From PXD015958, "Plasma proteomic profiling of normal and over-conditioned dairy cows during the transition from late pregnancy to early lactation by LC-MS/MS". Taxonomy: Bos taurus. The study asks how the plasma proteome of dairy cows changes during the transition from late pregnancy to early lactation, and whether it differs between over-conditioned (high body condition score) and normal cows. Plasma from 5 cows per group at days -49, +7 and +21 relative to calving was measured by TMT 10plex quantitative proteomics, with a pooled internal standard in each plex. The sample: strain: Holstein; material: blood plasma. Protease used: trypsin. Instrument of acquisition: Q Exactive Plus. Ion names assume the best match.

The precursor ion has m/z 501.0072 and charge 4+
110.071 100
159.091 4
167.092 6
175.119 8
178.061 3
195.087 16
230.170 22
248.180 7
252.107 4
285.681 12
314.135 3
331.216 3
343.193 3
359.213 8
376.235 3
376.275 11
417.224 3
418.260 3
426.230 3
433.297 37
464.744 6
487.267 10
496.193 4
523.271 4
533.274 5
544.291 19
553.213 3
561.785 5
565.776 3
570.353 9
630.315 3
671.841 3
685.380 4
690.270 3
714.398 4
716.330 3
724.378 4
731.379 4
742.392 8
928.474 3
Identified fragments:
* 110.071 = imm H
* 159.091 = imm W
* 167.092 = internal HG-CO
* 195.087 = internal HG
* 230.170 = intact tag
* 252.107 = internal GHG
* 285.681 = y3(2+)
* 331.216 = a1
* 343.193 = y4(2+)
* 359.213 = b1
* 376.275 = y1
* 433.297 = y2
* 464.744 = y6(2+)
* 487.267 = b2
* 496.193 = internal HGWD
* 533.274 = y7(2+)
* 544.291 = b3
* 561.785 = y8(2+)
* 565.776 = b9(2+)
* 570.353 = y3
* 630.315 = y9(2+)
* 685.380 = y4
* 714.398 = a5
* 716.330 = b11(2+)
* 724.378 = b5-H2O
* 742.392 = b5
* 928.474 = y6
Proposed peptide: [TMT6plex]-EQGPTHGHGWDHGK[TMT6plex], 0.99
Modified residues: a TMT 6/10/11-plex tag on the N-terminus and a TMT 6/10/11-plex tag on K14 | Molecular formula: C82[13C]8H131N25[15N]2O25 | Cleavages seen: 12 of 13 | Precursor neutral mass: 2000.000 Da